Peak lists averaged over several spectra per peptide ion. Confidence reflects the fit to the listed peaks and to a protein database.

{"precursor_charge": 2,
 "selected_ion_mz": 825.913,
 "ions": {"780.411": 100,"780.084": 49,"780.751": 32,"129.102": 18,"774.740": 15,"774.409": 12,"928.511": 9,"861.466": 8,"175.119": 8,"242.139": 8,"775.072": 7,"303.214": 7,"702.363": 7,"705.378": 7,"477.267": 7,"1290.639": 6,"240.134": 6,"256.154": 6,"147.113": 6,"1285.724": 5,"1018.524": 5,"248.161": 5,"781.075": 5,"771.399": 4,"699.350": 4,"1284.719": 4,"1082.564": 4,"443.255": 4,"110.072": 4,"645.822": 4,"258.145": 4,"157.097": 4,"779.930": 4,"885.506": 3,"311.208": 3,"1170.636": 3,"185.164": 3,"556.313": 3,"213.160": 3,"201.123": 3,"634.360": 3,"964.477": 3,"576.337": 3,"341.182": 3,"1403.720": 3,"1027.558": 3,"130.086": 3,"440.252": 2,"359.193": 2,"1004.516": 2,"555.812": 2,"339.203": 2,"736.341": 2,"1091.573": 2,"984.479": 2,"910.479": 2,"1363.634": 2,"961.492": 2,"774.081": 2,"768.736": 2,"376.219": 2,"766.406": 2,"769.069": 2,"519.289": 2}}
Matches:
  GVICEKC[Carbamidomethyl]GVEVTQTK [99%]
Formula: C68H119N19O24S2 | Theoretical neutral mass: 1649.8117 Da | Explained intensity: 15% | Bond coverage: 8 of 14 | Source protein: DNA-directed RNA polymerase subunit beta' (rpoC, P0A8T7) | Position in protein: 82-96 | Organism: Escherichia coli
Peak annotations: 129.10 -> a2, 861.47 -> y8, 705.38 -> y6, 477.27 -> y4, 147.11 -> y1, 248.16 -> y2, 157.10 -> b2, 576.34 -> y5, 130.09 -> y1-NH3, 359.19 -> y3-NH3, 1363.63 -> y12-H2O, 376.22 -> y3

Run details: The specimen is from Escherichia coli. Acquired with HCD fragmentation.